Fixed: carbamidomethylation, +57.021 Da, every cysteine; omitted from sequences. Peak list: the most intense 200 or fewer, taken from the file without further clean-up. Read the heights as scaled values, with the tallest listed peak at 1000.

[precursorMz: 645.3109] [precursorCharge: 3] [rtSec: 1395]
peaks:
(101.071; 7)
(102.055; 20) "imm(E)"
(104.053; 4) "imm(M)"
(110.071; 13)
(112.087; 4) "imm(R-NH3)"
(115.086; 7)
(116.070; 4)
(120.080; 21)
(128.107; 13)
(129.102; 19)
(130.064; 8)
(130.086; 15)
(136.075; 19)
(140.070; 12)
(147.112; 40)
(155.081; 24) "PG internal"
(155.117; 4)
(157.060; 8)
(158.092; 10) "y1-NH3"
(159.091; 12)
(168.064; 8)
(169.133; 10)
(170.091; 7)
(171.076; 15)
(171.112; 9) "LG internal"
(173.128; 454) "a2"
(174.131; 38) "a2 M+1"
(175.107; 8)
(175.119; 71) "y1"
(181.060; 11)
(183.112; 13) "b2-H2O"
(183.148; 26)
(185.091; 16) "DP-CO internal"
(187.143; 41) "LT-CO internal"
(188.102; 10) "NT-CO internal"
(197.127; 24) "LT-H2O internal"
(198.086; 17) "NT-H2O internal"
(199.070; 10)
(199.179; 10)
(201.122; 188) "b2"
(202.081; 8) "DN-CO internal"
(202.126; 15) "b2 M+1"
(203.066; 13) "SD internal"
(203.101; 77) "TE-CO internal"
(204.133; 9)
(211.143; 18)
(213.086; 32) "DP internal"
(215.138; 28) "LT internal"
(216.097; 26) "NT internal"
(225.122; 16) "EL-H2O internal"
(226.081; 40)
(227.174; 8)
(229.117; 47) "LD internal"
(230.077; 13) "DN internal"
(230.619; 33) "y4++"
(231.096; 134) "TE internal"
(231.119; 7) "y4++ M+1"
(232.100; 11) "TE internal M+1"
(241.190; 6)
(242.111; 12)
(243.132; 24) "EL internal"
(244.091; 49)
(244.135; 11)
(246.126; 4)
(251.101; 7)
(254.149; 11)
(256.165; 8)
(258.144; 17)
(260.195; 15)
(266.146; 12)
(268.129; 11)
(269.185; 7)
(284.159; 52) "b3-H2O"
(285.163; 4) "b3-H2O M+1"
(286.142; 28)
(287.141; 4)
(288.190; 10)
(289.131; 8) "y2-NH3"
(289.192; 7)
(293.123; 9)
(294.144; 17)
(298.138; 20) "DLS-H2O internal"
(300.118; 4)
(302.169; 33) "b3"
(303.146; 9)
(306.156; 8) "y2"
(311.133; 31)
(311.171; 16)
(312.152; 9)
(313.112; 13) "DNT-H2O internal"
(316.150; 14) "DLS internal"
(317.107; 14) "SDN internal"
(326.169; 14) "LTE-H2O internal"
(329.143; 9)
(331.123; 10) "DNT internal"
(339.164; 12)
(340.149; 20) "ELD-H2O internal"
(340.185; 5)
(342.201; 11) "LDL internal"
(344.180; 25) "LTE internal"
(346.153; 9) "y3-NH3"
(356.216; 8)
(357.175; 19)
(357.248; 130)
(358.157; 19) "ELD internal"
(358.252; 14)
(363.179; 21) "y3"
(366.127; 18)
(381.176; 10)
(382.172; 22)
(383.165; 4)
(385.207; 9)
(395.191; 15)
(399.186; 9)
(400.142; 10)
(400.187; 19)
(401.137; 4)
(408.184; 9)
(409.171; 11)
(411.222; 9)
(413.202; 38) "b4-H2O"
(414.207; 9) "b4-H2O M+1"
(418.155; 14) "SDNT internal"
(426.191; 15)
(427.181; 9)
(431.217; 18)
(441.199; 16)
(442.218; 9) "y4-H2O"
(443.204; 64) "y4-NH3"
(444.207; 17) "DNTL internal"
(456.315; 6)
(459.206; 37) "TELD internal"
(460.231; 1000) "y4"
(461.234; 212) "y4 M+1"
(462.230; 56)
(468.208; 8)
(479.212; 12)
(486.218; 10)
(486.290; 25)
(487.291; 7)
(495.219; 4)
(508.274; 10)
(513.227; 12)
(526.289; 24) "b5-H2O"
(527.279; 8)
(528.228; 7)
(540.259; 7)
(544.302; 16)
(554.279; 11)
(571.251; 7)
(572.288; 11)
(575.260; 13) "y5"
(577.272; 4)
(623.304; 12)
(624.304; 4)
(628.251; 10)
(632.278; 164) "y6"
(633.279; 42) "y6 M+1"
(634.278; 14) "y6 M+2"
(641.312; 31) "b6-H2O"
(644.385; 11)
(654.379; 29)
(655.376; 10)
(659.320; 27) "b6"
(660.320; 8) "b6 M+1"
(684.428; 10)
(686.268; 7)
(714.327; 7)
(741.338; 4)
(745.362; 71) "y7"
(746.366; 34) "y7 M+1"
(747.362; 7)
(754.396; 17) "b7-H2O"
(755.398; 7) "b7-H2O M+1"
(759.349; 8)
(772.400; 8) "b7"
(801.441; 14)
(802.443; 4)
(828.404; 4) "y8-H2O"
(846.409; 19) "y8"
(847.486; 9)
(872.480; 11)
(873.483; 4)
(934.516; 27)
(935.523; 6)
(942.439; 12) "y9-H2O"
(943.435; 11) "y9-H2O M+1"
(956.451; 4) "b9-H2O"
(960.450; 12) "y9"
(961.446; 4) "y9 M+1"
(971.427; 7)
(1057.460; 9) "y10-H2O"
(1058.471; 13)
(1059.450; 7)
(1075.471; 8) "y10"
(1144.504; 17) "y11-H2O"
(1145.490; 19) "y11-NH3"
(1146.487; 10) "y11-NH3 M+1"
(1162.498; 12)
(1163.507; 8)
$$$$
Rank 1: SLTELDLSDNTLGDPGMR
How sure: 99%
Chemical formula: C79H132N22O32S | Error: +0.5 ppm | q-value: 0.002 | Protein: NACHT, LRR and PYD domains-containing protein 3 (Nlrp3, Q8R4B8) | Organism: Mus musculus

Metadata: Taxon: Mus musculus. Digestion enzyme: trypsin. Data were collected with HCD fragmentation on Q Exactive HF.